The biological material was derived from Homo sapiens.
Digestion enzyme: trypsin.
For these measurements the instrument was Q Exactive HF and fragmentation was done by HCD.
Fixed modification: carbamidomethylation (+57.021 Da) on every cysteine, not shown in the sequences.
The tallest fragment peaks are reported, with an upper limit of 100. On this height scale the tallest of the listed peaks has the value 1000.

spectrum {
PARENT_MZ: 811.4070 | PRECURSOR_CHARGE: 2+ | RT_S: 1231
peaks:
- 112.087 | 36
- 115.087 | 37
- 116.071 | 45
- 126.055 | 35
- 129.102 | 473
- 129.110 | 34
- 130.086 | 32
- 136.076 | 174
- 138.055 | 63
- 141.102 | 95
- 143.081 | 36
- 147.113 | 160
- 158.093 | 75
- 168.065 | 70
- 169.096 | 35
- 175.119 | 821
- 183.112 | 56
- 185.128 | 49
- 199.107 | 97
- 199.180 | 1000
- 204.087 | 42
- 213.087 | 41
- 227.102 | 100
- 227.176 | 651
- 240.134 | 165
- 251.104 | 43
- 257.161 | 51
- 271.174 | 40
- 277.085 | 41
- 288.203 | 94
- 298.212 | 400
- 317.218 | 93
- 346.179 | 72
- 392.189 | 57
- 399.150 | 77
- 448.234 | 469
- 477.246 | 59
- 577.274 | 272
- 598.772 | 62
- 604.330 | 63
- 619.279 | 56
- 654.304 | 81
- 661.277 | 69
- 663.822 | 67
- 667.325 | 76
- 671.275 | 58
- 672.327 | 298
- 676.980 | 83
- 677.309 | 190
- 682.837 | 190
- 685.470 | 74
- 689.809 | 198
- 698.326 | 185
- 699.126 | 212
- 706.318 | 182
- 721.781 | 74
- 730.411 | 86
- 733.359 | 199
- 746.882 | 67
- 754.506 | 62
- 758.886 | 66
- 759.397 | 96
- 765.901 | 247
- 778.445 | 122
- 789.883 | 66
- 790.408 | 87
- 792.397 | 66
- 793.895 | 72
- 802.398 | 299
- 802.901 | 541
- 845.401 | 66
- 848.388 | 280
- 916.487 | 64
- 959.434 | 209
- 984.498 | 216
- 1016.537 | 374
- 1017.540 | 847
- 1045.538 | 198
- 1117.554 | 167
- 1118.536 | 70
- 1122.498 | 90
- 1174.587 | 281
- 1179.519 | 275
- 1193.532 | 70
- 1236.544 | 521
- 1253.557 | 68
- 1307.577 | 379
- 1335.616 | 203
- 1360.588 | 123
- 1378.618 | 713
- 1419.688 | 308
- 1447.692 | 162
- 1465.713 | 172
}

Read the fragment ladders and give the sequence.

The precursor sits at m/z 811.4070 with charge 2+, so the neutral mass is 1620.799 Da.

y-ion ladder, read starting at the C-terminus, from H2O plus a proton (19.018):
y1 175.119: +156.101 = R
y2 288.203: +113.084 = L/I
y3 448.234: +160.031 = C(+57.02)
y4 577.274: +129.040 = E
y5 706.318: +129.044 = E
y 1253.557: +547.239 = a gap, left open
From the end of the y ladder to the whole peptide (MH+): 368.25 = a gap, left open

b ions in order from the N-terminus, measured from a proton (1.007):
b2 227.176: +226.169 = a mass that would fit L/I + L/I
b3 298.212: +71.036 = A
b 916.487: +618.275 = a gap, left open
b 1045.538: +129.051 = E
b 1174.587: +129.049 = E
b 1447.692: +273.105 = a mass that would fit C(+57.02) + L/I, or S + W
Difference between MH+ less water and the last b ion: 156.10 = R

b 298.212 plus y 1253.557 differs from the neutral mass plus two protons by 71.05 = A

So far the sequence reads <226.169>AA<547.239>EECLR, with masses in place of the unread parts. Read L as L or I.

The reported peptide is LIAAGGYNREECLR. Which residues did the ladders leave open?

The gap of 226.169 is LI, calculated 226.168.
The gap of 547.239 is GGYNR, calculated 547.250.
Peptide mass: 1620.804 Da (calculated).

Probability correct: 90%
Marked peaks:
ion	m/z
immonium R-NH3	112.087
AA-CO internal	115.087
immonium Y	136.076
AA internal	143.081
y1-NH3	158.093
y1	175.119
IA internal	185.128
a2	199.180
b2	227.176
y2-NH3	271.174
y2	288.203
b3	298.212
y3	448.234
y4	577.274
y9++	598.772
y12-NH3++	689.809
y12++	698.326
y5	706.318
prec-H2O++	802.398
prec-NH3++	802.901
y6-NH3	845.401
b9	916.487
y7-NH3	959.434
a10	1017.540
b10	1045.538
y8-NH3	1122.498
b11	1174.587
y9-NH3	1179.519
y10-NH3	1236.544
y10	1253.557
y11-NH3	1307.577
y12-NH3	1378.618
b13	1447.692